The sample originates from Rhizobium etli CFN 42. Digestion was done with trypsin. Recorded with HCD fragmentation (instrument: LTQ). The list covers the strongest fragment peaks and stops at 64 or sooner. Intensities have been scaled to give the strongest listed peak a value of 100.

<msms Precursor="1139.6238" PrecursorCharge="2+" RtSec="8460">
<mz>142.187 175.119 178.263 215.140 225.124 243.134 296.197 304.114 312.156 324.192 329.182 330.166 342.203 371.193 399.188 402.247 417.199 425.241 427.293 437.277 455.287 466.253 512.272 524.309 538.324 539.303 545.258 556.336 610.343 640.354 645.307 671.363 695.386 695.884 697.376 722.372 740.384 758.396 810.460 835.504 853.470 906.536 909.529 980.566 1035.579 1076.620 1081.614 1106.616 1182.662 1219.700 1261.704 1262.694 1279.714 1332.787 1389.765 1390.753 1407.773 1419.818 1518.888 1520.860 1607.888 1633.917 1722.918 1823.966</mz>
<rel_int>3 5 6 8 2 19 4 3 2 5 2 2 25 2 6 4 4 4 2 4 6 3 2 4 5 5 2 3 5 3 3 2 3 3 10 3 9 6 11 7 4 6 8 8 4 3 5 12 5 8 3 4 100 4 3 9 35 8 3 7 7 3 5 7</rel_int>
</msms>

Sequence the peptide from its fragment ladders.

With a charge of 2+, the precursor at m/z 1139.6238 amounts to 2277.233 Da as a neutral molecule.

y ions: C-terminus first, starting mass water plus a proton (19.018):
y1 175.119: +156.101 = R
y3 402.247: +227.128 = perhaps A + R, or L/I + N, or Q + V (order unknown)
y4 539.303: +137.056 = H
y5 610.343: +71.040 = A
y6 697.376: +87.033 = S
y7 810.460: +113.084 = L/I
y8 909.529: +99.069 = V
y9 980.566: +71.037 = A
y10 1081.614: +101.048 = T
y11 1182.662: +101.048 = T
y12 1279.714: +97.052 = P
y13 1407.773: +128.059 = Q
y14 1520.860: +113.087 = L/I
y15 1607.888: +87.028 = S
y16 1722.918: +115.030 = D
y17 1823.966: +101.048 = T
Step from the final y ion to the whole peptide (MH+): 454.27 = a stretch of undetermined residues

b series read N-terminus first; origin at a proton (1.007):
b2 243.134: +242.127 = perhaps E + L/I, or K + N (order unknown)
b3 342.203: +99.069 = V
b4 455.287: +113.084 = L/I
b5 556.336: +101.049 = T
b6 671.363: +115.027 = D
b7 758.396: +87.033 = S

Putting the steps together: <gap 242.127>VLTDSLQPTTAVLSAH<gap 227.128>R. This is not a full sequence. Any L could be I.

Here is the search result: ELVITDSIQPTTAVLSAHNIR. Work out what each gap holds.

242.127: EL, 242.127 by calculation
227.128: NI, 227.127 by calculation
Whole peptide: calculated 2277.233 Da, measured 2277.233.

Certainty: 0.99
What each peak is: 175.119 = y1; 402.247 = y3; 539.303 = y4; 610.343 = y5; 697.376 = y6; 810.460 = y7; 909.529 = y8; 980.566 = y9; 1081.614 = y10; 1182.662 = y11; 1279.714 = y12; 1407.773 = y13; 1520.860 = y14; 1607.888 = y15; 1722.918 = y16; 1823.966 = y17; 243.134 = b2; 342.203 = b3; 455.287 = b4; 556.336 = b5; 671.363 = b6; 758.396 = b7; 1261.704 = y12-H2O; 1262.694 = y12-NH3; 1389.765 = y13-H2O; 1390.753 = y13-NH3; 695.386 = y13-H2O++; 695.884 = y13-NH3++; 225.124 = b2-H2O; 324.192 = b3-H2O; 437.277 = b4-H2O; 538.324 = b5-H2O; 740.384 = b7-H2O; 853.470 = b8-H2O; 215.140 = a2; 427.293 = a4; 304.114 = internal-TDS; 312.156 = internal-ITD-H2O; 329.182 = internal-SIQ; 330.166 = internal-ITD; 371.193 = internal-PTTA; 417.199 = internal-ITDS